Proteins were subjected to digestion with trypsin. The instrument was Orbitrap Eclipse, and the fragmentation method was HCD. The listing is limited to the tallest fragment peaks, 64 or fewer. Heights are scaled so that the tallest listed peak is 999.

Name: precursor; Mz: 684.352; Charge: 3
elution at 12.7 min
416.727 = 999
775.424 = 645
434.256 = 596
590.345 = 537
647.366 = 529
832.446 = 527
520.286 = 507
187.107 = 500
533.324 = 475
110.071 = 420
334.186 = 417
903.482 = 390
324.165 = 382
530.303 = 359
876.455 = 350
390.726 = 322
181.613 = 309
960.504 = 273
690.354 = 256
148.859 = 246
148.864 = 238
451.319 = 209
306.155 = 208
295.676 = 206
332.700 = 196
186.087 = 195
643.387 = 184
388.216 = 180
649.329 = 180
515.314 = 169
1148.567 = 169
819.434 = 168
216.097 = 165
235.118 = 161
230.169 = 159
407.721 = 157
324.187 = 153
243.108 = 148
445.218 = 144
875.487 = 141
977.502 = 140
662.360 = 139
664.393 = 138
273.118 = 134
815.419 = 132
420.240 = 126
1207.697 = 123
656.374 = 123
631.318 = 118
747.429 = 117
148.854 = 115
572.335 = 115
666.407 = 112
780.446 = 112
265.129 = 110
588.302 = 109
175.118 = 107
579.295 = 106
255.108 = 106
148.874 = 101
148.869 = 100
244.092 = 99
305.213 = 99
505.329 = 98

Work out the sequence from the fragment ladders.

For the precursor at m/z 684.352 in charge state 3+, the neutral mass is 2050.034 Da.

y ions: C-terminus first, starting mass water plus a proton (19.018):
y2 187.107: +168.089 = a mass that would fit A + P
y3 324.165: +137.058 = H
y5 520.286: +196.121 = a mass that would fit P + V
y6 649.329: +129.043 = E
y8 819.434: +170.105 = a mass that would fit A + V, or G + L/I
y9 876.455: +57.021 = G
y10 977.502: +101.047 = T
y12 1148.567: +171.065 = a mass that would fit G + N
How far from the last y ion to MH+? 902.47 = a gap (residues unknown)

b-ion series, N-terminus onward, starting at 1.007 (a proton):
b1 434.256: +433.249 = E with the terminal +304.21
b2 533.324: +99.068 = V
b3 590.345: +57.021 = G
b4 647.366: +57.021 = G
b5 775.424: +128.058 = Q
b6 832.446: +57.022 = G
b7 903.482: +71.036 = A
b8 960.504: +57.022 = G

Joining the ladders at b 960.504 and y 977.502: 114.04 = N

These steps get as far as [+304.2071]-EVGGQGAGNTG<gap 170.105>E<gap 196.121>H<gap 168.089>, leaving the gaps open.

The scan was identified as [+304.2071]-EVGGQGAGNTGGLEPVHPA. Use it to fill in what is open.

170.105 = GL (calculated 170.106)
196.121 = PV (calculated 196.121)
168.089 = PA (calculated 168.090)
Whole peptide: calculated 2050.040 Da, measured 2050.034.

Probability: 0.99
Assignments:
y2: 187.107
y3: 324.165
y5: 520.286
y6: 649.329
y8: 819.434
y9: 876.455
y10: 977.502
y12: 1148.567
b1: 434.256
b2: 533.324
b3: 590.345
b4: 647.366
b5: 775.424
b6: 832.446
b7: 903.482
b8: 960.504
y3-H2O: 306.155
y6-H2O: 631.318
b2-H2O: 515.314
b3-H2O: 572.335
b6-NH3: 815.419
a2: 505.329
a5: 747.429
a7: 875.487
internal GQ: 186.087
internal NT: 216.097
internal HP: 235.118
internal GGQ: 243.108
internal GNT-H2O: 255.108
internal GNT: 273.118
internal PVH: 334.186
imm. H: 110.071
whole tag: 305.213